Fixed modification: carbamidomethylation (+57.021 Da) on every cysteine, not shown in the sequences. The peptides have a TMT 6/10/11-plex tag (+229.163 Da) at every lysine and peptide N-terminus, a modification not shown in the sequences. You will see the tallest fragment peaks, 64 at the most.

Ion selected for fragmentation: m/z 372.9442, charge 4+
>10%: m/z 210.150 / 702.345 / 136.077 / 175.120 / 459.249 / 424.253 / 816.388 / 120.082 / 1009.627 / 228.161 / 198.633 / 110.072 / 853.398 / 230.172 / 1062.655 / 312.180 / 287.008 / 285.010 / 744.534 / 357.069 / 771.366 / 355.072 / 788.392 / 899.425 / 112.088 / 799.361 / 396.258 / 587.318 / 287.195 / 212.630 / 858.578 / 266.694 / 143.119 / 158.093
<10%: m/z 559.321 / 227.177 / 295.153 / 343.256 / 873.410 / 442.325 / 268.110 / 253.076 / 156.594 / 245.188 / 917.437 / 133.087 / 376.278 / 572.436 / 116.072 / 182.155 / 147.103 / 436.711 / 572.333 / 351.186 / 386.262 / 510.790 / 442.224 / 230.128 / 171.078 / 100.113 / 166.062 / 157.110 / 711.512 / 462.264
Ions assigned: y_1 at 175.120, y_2 at 312.180, y_2++ at 156.594, y_3 at 459.249, y_3++ at 230.128, y_4 at 572.333, b_1 at 287.195, b_2 at 424.253, b_2++ at 212.630, b_3 at 587.318, b_4 at 702.345, b_5 at 816.388, b_6 at 917.437, y_1-H2O at 157.110, y_1-NH3 at 158.093, y_2-NH3 at 295.153, y_3-NH3 at 442.224, b_5-NH3 at 799.361, b_6-H2O at 899.425, a_2 at 396.258, a_3 at 559.321, a_5 at 788.392, Imm-H at 110.072, Imm-R-NH3 at 112.088, Imm-F at 120.082, Imm-Y at 136.077, intact tag at 230.172
Peptide: GHYDNTIFHR [firm]
Modifications: only the fixed ones
Molecular formula: C64[13C]4H98N19[15N]O18
Error: +0.3 ppm
Backbone bonds with an ion: 9 of 9
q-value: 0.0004
From protein: Peptidyl-prolyl cis-trans isomerase (ppiB, Q0KCB2)
Residues: 36-45
Measured neutral mass: 1487.748 Da

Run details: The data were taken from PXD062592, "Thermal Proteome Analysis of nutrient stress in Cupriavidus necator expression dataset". The material is from Cupriavidus necator H16. Digestion protease: trypsin. Instrument for these spectra: Q Exactive. The peak lists were processed by MaxQuant, which moves fragments of known charge to their 1+ m/z.